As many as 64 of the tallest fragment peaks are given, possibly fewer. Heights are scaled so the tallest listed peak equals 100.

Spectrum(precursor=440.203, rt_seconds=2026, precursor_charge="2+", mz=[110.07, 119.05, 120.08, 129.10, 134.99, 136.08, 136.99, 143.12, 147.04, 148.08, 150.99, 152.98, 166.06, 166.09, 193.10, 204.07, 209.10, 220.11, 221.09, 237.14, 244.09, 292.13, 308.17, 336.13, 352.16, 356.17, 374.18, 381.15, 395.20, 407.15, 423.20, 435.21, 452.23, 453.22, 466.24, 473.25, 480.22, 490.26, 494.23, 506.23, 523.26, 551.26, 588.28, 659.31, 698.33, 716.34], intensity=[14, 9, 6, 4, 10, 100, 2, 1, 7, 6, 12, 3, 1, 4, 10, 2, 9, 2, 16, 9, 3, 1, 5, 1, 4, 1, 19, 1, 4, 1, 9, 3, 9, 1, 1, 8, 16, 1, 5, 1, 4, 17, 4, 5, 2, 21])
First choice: YGADVHAF
Match confidence: 0.99
Lower-ranked matches: none
Mods: none
Intensity explained: 69%
Organism: Homo sapiens
Precursor neutral mass: 878.391 Da
Order not shown by the fragments: H6-A7
Peak assignments: 136.08: immonium Y; 716.34: y7; 374.18: y3; 221.09: b2; 110.07: immonium H; 193.10: a2; 423.20: internal ADVH; 209.10: internal HA; 237.14: internal VH; 473.25: y4; 120.08: immonium F; 148.08: y1-18; 308.17: internal VHA; 659.31: y6; 166.09: y1; 588.28: y5; 352.16: internal DVH; 244.09: internal GAD; 698.33: y7-18; 292.13: b3; 506.23: b5; 356.17: y3-18; 407.15: b4

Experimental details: Organism: Homo sapiens. Acquired with HCD fragmentation.